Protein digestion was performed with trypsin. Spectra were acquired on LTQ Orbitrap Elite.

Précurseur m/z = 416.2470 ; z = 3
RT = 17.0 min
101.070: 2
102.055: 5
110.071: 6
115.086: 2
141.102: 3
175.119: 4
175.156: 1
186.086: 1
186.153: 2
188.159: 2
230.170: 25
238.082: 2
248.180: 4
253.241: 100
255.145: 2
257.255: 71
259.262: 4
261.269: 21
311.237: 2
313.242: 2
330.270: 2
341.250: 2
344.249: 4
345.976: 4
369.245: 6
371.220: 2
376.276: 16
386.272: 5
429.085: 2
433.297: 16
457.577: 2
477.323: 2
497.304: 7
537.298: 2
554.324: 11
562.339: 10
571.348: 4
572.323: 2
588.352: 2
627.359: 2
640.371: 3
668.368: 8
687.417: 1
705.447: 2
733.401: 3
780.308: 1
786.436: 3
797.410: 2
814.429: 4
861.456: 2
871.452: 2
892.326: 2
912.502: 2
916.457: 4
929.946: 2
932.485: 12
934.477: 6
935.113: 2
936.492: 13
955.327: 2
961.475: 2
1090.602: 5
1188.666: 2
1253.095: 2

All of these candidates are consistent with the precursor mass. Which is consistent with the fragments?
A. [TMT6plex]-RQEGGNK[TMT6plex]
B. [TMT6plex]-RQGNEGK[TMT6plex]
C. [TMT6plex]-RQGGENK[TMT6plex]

The answer is [TMT6plex]-RQGNEGK[TMT6plex], option B.

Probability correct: 0.99
Annotated peaks:
mz,ion
101.070,imm. Q
102.055,imm. E
230.170,whole tag
376.276,y1
386.272,b1
433.297,y2
497.304,b2-NH3
554.324,b3-NH3
562.339,y3
571.348,b3
668.368,b4-NH3
733.401,y5
786.436,a5
797.410,b5-NH3
814.429,b5
861.456,y6
871.452,b6